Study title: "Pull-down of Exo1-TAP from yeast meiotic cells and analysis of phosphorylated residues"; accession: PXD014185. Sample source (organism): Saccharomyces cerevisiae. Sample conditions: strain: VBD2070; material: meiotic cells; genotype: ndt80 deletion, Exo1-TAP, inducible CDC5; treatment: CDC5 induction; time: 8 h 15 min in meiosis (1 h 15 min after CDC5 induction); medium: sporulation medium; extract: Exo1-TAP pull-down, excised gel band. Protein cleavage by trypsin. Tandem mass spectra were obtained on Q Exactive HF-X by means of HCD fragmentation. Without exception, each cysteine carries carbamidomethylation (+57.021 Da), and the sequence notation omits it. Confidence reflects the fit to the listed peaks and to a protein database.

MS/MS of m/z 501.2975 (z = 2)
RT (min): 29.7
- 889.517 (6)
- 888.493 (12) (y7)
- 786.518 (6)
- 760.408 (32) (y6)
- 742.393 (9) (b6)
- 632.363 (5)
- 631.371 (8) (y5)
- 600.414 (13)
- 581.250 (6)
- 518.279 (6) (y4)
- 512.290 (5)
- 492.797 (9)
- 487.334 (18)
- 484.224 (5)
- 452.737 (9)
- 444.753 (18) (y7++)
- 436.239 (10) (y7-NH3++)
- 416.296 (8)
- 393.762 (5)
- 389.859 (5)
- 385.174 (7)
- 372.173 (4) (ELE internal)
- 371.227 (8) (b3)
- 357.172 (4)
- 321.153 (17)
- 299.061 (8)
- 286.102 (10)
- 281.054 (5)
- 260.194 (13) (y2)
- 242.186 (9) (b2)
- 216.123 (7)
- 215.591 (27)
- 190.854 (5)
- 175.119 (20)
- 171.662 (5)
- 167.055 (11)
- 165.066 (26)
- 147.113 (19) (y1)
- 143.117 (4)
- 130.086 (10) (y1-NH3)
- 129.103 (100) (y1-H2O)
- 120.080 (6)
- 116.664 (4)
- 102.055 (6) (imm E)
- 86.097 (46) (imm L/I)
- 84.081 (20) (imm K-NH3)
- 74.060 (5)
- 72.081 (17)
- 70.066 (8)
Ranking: {"IKELEEIK": "high"}
Matched intensity: 53%
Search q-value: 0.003
Organism: Saccharomyces cerevisiae